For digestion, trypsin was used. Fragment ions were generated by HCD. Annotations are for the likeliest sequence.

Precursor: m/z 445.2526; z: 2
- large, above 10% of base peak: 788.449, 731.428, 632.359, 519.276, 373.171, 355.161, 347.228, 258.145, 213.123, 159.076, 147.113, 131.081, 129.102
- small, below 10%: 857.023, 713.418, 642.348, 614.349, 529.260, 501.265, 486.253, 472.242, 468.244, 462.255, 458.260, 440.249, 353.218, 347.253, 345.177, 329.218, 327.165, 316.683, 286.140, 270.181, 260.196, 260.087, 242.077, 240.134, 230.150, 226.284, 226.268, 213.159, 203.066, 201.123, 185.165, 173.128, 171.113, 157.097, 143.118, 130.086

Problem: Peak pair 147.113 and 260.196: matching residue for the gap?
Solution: A gap of 113.083 fits leucine or isoleucine (L/I), residue mass 113.084.

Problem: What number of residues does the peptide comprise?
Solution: Peptide length = 9 residues.

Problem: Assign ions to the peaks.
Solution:
y1: 147.113
y2: 260.196
y3: 347.228
y4: 462.255
y5: 519.276
y6: 632.359
y6++: 316.683
y7: 731.428
y8: 788.449
b2: 159.076
b3: 258.145
y1-H2O: 129.102
y1-NH3: 130.086
y3-H2O: 329.218
y5-H2O: 501.265
y6-H2O: 614.349
y7-H2O: 713.418
b3-H2O: 240.134
b4-H2O: 353.218
a2: 131.081
a3: 230.150
LG-CO internal: 143.118
GV internal: 157.097
LG internal: 171.113
SI-CO internal: 173.128
VL-CO internal: 185.165
SI internal: 201.123
DS internal: 203.066
VL internal: 213.159
GDS-H2O internal: 242.077
GDS internal: 260.087
GVL internal: 270.181
LGD internal: 286.140
LGDS internal: 373.171

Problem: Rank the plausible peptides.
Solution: TGVLGDSIK
Confidence: 0.99

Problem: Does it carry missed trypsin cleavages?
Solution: Missed sites: 0.